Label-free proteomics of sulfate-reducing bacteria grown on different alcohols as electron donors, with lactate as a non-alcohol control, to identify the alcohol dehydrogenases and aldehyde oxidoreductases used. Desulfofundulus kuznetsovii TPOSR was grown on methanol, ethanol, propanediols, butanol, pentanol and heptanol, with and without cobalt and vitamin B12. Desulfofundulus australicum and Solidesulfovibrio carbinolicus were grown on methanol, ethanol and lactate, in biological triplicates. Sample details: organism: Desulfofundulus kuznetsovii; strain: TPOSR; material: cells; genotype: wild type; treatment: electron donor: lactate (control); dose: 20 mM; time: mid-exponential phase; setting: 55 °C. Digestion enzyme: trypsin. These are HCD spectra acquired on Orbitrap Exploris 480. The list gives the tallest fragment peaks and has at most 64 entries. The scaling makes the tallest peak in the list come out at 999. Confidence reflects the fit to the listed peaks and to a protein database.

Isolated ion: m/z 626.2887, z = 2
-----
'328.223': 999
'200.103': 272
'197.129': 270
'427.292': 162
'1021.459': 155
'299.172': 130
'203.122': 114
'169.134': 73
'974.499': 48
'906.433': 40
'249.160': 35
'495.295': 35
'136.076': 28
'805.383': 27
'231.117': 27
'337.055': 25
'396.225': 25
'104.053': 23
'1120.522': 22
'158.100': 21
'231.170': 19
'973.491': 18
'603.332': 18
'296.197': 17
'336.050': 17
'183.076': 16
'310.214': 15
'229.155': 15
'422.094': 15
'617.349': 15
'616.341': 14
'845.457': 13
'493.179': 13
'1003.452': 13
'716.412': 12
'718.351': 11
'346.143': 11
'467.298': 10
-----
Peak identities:
* 104.05 = immonium M
* 203.12 = a2
* 231.12 = b2
* 346.14 = b3
* 603.33 = y4
* 718.35 = y5
* 805.38 = y6
* 906.43 = y7
* 1003.45 = y8-H2O
* 1021.46 = y8
* 1120.52 = y9
Rank 1: MVDTSDEWIR
P(correct): 0.99
Also possible: -
Molecular formula: C53H82N14O19S
Theoretical neutral mass: 1250.5601 Da
Mass error: +2.2 ppm
Share of listed intensity explained: 17%
Cleavages seen: 6 of 9
Neutral mass: 1250.563 Da
Order not fixed by the main ion series: E7-R10